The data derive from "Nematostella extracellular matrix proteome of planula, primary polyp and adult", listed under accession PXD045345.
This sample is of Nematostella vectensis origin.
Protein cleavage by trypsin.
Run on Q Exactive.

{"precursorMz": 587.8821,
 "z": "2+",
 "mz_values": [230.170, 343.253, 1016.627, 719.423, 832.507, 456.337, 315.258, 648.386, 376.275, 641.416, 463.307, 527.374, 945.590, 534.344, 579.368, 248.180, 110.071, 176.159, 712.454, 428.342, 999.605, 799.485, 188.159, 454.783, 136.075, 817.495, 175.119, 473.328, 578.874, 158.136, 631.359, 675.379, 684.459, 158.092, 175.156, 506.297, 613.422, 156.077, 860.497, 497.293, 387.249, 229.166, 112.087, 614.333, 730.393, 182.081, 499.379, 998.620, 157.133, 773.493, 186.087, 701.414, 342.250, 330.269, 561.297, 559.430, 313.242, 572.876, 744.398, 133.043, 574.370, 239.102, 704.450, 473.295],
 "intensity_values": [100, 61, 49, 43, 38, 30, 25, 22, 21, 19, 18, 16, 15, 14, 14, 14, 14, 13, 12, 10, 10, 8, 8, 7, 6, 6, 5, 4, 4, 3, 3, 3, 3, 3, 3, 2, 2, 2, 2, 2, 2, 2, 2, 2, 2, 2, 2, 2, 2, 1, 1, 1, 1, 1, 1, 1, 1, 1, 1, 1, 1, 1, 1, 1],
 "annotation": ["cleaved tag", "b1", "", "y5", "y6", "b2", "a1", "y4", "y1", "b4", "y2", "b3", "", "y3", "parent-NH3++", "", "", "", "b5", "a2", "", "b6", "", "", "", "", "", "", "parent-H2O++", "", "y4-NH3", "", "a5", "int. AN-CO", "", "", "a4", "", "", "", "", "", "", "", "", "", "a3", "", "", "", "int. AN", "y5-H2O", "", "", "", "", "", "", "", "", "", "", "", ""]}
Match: [+229.1629]-LIANASK[+229.1629] (confident)
Formula: C47[13C]8H97N11[15N]2O14
Monoisotopic mass: 1173.7487 Da
Mass error: +0.8 ppm
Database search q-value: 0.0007
Neutral mass: 1173.750 Da